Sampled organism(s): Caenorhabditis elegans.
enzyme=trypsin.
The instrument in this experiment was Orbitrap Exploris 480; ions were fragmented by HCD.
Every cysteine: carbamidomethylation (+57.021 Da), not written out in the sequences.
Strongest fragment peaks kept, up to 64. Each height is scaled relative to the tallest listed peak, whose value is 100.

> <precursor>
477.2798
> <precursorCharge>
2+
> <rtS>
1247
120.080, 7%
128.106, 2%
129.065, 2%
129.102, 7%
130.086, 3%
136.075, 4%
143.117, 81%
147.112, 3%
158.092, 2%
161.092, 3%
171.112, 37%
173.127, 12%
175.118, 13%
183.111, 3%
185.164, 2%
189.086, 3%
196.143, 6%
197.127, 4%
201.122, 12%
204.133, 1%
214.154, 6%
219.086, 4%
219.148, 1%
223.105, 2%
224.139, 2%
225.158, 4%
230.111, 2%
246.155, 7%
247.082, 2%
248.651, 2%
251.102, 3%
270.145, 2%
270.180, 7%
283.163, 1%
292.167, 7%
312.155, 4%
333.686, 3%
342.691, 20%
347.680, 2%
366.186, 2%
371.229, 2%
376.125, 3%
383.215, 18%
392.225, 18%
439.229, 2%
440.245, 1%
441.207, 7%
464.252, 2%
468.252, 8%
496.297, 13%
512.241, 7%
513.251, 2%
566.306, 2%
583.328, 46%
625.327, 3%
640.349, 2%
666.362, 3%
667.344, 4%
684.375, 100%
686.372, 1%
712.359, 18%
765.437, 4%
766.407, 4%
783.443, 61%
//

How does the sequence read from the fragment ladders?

Charge 2+ and m/z 477.2798 put the neutral mass of the precursor at 952.545 Da.

y ions in order from the C-terminus, measured from water plus a proton (19.018):
y1 175.118: +156.100 = R
y2 246.155: +71.037 = A
y3 383.215: +137.060 = H
y4 496.297: +113.082 = L/I
y5 583.328: +87.031 = S
y6 684.375: +101.047 = T
y7 783.443: +99.068 = V
Remaining mass between the last y ion and MH+: 170.11 = a gap (could be A + V, or G + L/I, in either order)

b series (read from the N-terminus; start 1.007, a proton):
b2 171.112: +170.105 = a gap (could be A + V, or G + L/I, in either order)
b3 270.180: +99.068 = V
b4 371.229: +101.049 = T

These steps get as far as <170.105>VTSLHAR, leaving the gaps open. I and L are not distinguished.

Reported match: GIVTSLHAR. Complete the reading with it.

170.105: GI, 170.106 by calculation
Whole peptide: calculated 952.545 Da, measured 952.545.

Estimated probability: 0.99
Ion assignments: 684.375: y6; 143.117: a2; 783.443: y7; 583.328: y5; 171.112: b2; 342.691: y6^2+; 392.225: y7^2+; 383.215: y3; 496.297: y4; 175.118: y1; 173.127: int. VT-CO; 201.122: int. VT; 270.180: b3; 246.155: y2; 292.167: y5^2+; 667.344: y6-NH3; 765.437: y7-H2O; 189.086: int. TS; 183.111: int. VT-H2O; 666.362: y6-H2O; 161.092: int. TS-CO; 333.686: y6-H2O^2+; 366.186: y3-NH3; 371.229: b4; 439.229: int. TSLH; 248.651: y4^2+; 566.306: y5-NH3; 158.092: y1-NH3; 283.163: y5-H2O^2+; 440.245: b5-H2O